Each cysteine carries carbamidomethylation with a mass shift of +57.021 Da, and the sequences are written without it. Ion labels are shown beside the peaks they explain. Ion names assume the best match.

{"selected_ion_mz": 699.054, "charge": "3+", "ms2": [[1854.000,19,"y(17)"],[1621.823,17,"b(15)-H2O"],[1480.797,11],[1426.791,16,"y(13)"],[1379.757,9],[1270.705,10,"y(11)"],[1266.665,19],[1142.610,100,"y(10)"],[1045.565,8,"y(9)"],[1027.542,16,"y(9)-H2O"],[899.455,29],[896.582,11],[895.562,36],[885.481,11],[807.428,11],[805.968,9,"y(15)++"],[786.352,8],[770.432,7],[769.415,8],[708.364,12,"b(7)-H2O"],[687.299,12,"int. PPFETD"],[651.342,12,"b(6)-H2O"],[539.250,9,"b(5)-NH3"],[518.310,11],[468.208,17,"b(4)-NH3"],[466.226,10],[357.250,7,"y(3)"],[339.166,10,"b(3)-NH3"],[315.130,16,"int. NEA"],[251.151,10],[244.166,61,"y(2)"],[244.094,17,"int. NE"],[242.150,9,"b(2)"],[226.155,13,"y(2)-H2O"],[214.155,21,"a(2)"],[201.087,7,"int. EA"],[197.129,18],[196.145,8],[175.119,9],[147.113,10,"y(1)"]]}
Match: QINEAIGVKPPFETDVIPK
Reliability: 99%
Mods: none; Calculated monoisotopic mass: 2094.1361 Da; Matched intensity: 65%; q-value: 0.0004; Precursor neutral mass: 2094.140 Da; Residues the ladder does not order: Q1-I2, N3-E4, A5-I6, G7-V8, P11-V16

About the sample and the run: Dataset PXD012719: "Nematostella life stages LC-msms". Sample species: Nematostella vectensis. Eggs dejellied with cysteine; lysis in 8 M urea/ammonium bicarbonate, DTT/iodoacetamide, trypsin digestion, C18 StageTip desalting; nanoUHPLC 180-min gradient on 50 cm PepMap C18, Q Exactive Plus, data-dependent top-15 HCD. The proteins had been digested by trypsin. The peak lists were processed by MaxQuant, which moves fragments of known charge to their 1+ m/z.